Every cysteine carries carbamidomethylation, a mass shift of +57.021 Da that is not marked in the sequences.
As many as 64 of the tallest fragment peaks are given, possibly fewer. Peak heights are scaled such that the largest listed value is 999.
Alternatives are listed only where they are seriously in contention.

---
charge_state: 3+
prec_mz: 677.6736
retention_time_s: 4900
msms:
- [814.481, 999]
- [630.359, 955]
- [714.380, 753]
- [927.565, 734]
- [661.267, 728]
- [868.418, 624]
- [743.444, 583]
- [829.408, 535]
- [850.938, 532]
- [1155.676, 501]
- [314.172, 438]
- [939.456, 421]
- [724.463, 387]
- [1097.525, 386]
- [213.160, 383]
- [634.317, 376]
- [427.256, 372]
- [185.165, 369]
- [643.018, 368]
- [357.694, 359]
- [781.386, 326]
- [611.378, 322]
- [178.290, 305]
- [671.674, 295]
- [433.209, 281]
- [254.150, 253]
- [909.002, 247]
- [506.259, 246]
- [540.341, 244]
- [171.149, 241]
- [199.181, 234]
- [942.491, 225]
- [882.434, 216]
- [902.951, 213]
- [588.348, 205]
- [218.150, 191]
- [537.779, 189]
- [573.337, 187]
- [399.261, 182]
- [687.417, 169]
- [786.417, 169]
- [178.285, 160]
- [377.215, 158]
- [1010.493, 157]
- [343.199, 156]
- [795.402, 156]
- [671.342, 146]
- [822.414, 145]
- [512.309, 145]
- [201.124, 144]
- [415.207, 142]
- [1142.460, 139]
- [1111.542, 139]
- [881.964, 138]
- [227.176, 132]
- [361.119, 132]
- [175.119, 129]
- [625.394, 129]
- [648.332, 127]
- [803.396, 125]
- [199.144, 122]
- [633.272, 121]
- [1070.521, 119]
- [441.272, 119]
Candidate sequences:
  ASLATE[+14.0157]SFISAASFQETTR - 85%
Molecular formula: C88H139N23O32; Calculated mass: 2029.9956 Da; Precursor error: +1.6 ppm; Bond coverage: 10 of 18; Observed mass: 2029.999 Da
Matched peaks: 868.42 y7 | 939.46 y8 | 1097.53 y10 | 634.32 y5 | 781.39 y6 | 671.67 precursor-H2O³⁺ | 254.15 b3-H2O | 506.26 y4 | 377.22 y3 | 1010.49 y9 | 343.20 b4 | 175.12 y1 | 803.40 b8-H2O

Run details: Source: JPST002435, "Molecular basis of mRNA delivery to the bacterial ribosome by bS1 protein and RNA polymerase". The sample comes from Escherichia coli. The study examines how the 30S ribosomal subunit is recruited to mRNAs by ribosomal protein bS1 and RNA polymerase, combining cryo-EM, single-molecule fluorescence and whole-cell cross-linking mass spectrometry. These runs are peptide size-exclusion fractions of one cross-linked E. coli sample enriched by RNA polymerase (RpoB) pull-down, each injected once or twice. Recorded for this sample: fraction: peptide SEC fraction 9. Digestion was done with trypsin. Instrument: Orbitrap Fusion Lumos (fragmentation by HCD).